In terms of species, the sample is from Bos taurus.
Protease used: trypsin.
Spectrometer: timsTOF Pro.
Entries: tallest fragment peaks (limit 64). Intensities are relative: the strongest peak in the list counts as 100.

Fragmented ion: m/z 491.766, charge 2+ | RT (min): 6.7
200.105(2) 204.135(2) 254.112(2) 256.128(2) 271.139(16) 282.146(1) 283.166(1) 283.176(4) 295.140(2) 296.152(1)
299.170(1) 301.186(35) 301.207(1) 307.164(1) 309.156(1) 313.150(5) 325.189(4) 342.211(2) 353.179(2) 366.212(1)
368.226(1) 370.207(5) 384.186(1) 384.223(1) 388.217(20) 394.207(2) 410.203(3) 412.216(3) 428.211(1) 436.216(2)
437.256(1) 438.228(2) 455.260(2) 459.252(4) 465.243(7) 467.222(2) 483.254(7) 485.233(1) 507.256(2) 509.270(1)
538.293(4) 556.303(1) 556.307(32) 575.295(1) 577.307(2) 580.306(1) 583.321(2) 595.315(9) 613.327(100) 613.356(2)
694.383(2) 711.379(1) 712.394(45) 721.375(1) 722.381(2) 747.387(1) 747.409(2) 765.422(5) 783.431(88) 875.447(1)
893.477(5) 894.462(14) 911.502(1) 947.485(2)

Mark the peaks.
204.135 → y(2) +GK
301.186 → y(3) +P
388.217 → y(4) +S
459.252 → y(5) +A
556.307 → y(6) +P
613.327 → y(7) +G
307.164 → y(7)++
712.394 → y(8) +V
783.431 → y(9) +A
911.502 → y(10) +Q
200.105 → b(2) +AQ
271.139 → b(3) +A
370.207 → b(4) +V
595.315 → b(7) +GPA
283.176 → y(3)-H2O
538.293 → y(6)-H2O
694.383 → y(8)-H2O
765.422 → y(9)-H2O
893.477 → y(10)-H2O
894.462 → y(10)-NH3
254.112 → b(3)-NH3
353.179 → b(4)-NH3
410.203 → b(5)-NH3
507.256 → b(6)-NH3
577.307 → b(7)-H2O
342.211 → a(4)
483.254 → p-NH3++
256.128 → int(PAS)
299.170 → int(QAV)
313.150 → int(GPAS)

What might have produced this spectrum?
AQAVGPASPGK [almost certain, 99%]

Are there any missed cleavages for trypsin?
No missed sites.

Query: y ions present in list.
y2, y3, y4, y5, y6, y7, y8, y9 and y10.